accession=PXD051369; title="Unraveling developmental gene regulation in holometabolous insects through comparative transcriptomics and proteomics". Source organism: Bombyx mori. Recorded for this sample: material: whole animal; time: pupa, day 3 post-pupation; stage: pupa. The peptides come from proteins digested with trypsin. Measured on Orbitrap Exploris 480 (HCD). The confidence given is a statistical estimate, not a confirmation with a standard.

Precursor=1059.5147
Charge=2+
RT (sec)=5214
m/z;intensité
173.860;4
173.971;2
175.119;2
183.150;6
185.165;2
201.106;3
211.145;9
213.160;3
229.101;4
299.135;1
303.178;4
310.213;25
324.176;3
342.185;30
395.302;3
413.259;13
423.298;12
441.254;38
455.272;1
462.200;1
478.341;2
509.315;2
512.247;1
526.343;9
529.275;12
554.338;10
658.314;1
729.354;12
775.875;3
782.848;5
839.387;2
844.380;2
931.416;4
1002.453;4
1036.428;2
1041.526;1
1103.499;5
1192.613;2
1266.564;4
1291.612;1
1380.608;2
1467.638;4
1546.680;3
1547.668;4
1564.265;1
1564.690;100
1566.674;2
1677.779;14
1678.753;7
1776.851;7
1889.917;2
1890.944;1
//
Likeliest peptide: MPIVIPSNYTASDAEPEQR (prob. 99%)
Modifications: none
Formula: C91H144N24O32S
Order taken from the database: M1-P2, P16-E17
Identified fragments: 175.119 [y1] | 303.178 [y2] | 529.275 [y4] | 658.314 [y5] | 729.354 [y6] | 844.380 [y7] | 931.416 [y8] | 1002.453 [y9] | 1103.499 [y10] | 1266.564 [y11] | 1380.608 [y12] | 1467.638 [y13] | 1564.690 [y14] | 782.848 [y14^2+] | 1677.779 [y15] | 839.387 [y15^2+] | 1776.851 [y16] | 1889.917 [y17] | 229.101 [b2] | 342.185 [b3] | 441.254 [b4] | 554.338 [b5] | 512.247 [y4-NH3] | 1546.680 [y14-H2O] | 1547.668 [y14-NH3] | 324.176 [b3-H2O] | 201.106 [a2] | 413.259 [a4] | 526.343 [a5] | 183.150 [PI-CO internal] | 185.165 [IV-CO internal] | 211.145 [PI internal] | 213.160 [IV internal] | 299.135 [PSN internal] | 310.213 [PIV internal] | 423.298 [PIVI internal] | 462.200 [PSNY internal]